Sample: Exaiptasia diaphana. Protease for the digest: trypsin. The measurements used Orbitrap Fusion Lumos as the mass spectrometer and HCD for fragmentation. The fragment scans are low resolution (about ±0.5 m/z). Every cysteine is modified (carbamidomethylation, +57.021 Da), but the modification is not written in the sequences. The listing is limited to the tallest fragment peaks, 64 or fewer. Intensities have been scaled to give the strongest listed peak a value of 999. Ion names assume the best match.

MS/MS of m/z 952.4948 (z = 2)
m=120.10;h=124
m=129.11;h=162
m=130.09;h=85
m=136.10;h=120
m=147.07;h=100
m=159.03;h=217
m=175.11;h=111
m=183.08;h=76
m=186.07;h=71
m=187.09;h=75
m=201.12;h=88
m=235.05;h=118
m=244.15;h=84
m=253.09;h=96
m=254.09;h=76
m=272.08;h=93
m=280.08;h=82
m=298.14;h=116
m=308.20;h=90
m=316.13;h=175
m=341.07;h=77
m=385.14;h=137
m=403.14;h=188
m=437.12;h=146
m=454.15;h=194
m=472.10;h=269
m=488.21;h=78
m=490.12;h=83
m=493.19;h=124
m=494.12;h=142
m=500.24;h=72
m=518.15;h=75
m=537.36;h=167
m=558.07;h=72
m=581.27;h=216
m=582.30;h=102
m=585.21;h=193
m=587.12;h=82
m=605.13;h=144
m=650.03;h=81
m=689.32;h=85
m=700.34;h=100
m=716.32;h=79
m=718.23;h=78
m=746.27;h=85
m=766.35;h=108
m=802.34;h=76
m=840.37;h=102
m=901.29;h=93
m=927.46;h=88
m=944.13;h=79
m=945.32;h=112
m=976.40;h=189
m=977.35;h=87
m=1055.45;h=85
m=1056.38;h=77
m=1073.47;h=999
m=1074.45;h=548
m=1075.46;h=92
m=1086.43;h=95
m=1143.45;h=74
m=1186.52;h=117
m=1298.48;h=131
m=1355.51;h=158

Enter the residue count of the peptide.
It has 18 residues.

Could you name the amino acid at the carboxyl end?
Lysine (K)

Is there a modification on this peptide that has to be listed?
Yes, modified as follows: acetylation on the N-terminus.

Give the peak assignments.
147.07 → y1
581.27 → y5
766.35 → y7
976.40 → y9
1073.47 → y10
537.36 → y10²⁺
1186.52 → y11
201.12 → b2
316.13 → b3
403.14 → b4
490.12 → b5
718.23 → b7
129.11 → y1-H2O
1055.45 → y10-H2O
183.08 → b2-H2O
298.14 → b3-H2O
385.14 → b4-H2O
472.10 → b5-H2O
585.21 → b6-H2O
700.34 → b7-H2O
582.30 → y5+i
977.35 → y9+i
1074.45 → y10+i

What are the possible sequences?
(ac)-ASDSSLDLPPLGQPHLSK
Probability: 0.99

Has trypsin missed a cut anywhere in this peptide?
None were missed.